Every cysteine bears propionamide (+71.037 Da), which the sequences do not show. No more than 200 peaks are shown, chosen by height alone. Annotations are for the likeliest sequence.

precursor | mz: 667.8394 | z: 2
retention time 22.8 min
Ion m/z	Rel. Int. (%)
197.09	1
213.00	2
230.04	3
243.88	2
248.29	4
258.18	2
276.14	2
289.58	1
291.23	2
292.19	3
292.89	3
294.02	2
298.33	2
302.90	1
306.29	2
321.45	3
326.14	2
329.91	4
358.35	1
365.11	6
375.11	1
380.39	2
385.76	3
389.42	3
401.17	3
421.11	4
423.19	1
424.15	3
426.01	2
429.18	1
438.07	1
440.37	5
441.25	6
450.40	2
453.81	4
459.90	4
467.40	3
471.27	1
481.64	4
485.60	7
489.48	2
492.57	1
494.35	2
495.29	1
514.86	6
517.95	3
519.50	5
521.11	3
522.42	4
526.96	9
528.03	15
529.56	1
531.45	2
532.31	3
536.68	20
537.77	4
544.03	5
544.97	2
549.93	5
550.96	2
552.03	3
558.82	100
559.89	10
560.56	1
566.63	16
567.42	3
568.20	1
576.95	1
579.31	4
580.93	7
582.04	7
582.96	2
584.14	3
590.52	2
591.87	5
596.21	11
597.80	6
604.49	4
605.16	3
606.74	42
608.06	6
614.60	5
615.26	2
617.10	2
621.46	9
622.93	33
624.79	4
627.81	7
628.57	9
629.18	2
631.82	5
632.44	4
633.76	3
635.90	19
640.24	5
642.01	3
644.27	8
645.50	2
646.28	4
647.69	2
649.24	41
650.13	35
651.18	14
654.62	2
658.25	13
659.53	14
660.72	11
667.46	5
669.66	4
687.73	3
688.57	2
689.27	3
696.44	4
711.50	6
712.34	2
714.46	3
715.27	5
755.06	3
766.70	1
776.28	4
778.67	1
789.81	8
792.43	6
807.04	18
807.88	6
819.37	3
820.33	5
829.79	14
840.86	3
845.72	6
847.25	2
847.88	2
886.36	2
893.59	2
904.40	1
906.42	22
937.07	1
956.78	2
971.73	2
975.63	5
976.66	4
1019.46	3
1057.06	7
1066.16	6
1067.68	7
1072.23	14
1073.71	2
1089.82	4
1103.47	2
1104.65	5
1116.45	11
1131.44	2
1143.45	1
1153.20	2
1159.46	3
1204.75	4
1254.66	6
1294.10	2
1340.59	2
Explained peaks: 807.04 y7, 906.42 y8, 1116.45 y10, 528.03 b5, 776.28 b7, 558.82 y10²⁺ or y5, 659.53 precursor-NH3²⁺, 807.88 y7 13C
Peptide call: FAPIVTM[Oxidation]THSSK - 0.85 / something else - 0.15
PTMs: oxidation on M7 | Molecular formula: C59H95N15O18S | Calculated monoisotopic mass: 1333.6700 Da | Error: -4.3 ppm | Taxon: Eubacterium maltosivorans | Order not shown by the fragments: F1-A2, P3-I4, T6-M7, T8-K12

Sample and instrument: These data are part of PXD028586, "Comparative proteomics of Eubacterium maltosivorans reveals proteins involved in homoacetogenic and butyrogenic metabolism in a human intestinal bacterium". The sample was obtained from Eubacterium maltosivorans. Eubacterium maltosivorans, a human intestinal acetogen, was grown on lactate plus acetate, on H2/CO2, or on glucose to find proteins involved in lactate use and in the Wood-Ljungdahl pathway. Cell proteomes from each growth condition (three biological replicates each) were compared. Conditions of this sample: material: cells; time: late exponential phase. Proteolysis was carried out with trypsin. Precursors were fragmented using CID; instrument: LTQ Orbitrap. Fragment tolerance: 0.5 m/z.